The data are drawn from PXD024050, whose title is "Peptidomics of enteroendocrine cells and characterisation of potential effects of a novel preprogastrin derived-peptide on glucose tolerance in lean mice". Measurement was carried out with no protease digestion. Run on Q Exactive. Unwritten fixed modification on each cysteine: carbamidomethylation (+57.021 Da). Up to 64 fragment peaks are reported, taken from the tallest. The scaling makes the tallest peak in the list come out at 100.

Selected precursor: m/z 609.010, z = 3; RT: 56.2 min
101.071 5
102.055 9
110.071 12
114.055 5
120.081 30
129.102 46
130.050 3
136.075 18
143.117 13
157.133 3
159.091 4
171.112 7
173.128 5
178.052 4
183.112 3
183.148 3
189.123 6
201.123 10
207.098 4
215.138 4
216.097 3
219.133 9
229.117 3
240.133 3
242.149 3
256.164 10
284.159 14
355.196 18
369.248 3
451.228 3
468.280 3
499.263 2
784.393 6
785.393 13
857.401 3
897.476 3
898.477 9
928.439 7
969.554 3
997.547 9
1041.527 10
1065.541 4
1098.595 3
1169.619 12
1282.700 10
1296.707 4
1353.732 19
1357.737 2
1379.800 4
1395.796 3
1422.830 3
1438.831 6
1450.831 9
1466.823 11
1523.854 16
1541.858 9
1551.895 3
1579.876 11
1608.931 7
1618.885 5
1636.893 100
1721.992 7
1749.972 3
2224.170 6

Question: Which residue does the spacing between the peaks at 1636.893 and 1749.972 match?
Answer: Peak-to-peak difference 113.079; matches leucine or isoleucine (L/I), residue mass 113.084.

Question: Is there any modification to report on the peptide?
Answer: Yes; acetylation on the N-terminus.

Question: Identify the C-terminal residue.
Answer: Glycine, written G.

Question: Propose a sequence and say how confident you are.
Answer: (ac)-AGIAIKLAKDREAAEGLG, firm

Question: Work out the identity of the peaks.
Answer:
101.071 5 unknown
102.055 9 E immonium
110.071 12 unknown
114.055 5 b1
120.081 30 unknown
129.102 46 unknown
130.050 3 unknown
136.075 18 unknown
143.117 13 unknown
157.133 3 unknown
159.091 4 unknown
171.112 7 y2-H2O
173.128 5 unknown
178.052 4 unknown
183.112 3 unknown
183.148 3 unknown
189.123 6 y2
201.123 10 unknown
207.098 4 unknown
215.138 4 unknown
216.097 3 unknown
219.133 9 unknown
229.117 3 unknown
240.133 3 unknown
242.149 3 int(GIA)
256.164 10 a3
284.159 14 b3
355.196 18 b4
369.248 3 unknown
451.228 3 unknown
468.280 3 b5
499.263 2 unknown
784.393 6 y8-H2O
785.393 13 unknown
857.401 3 unknown
897.476 3 unknown
898.477 9 unknown
928.439 7 unknown
969.554 3 unknown
997.547 9 unknown
1041.527 10 unknown
1065.541 4 unknown
1098.595 3 unknown
1169.619 12 unknown
1282.700 10 unknown
1296.707 4 unknown
1353.732 19 unknown
1357.737 2 y13
1379.800 4 b13
1395.796 3 unknown
1422.830 3 a14
1438.831 6 unknown
1450.831 9 b14
1466.823 11 unknown
1523.854 16 y15-H2O
1541.858 9 y15
1551.895 3 unknown
1579.876 11 b15
1608.931 7 unknown
1618.885 5 b16-H2O
1636.893 100 b16
1721.992 7 a17
1749.972 3 b17
2224.170 6 unknown

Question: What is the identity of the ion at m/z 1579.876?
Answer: At m/z 1579.876: b15, corresponding to the first 15 residues (AGIAIKLAKDREAAE), charge 1+.

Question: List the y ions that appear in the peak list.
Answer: y2, y13 and y15.

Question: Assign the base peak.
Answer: Peak at m/z 1636.893, assigned b16: the first 16 residues (AGIAIKLAKDREAAEG), charge 1+.

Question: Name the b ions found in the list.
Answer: b1, b3, b4, b5, b13, b14, b15, b16 and b17.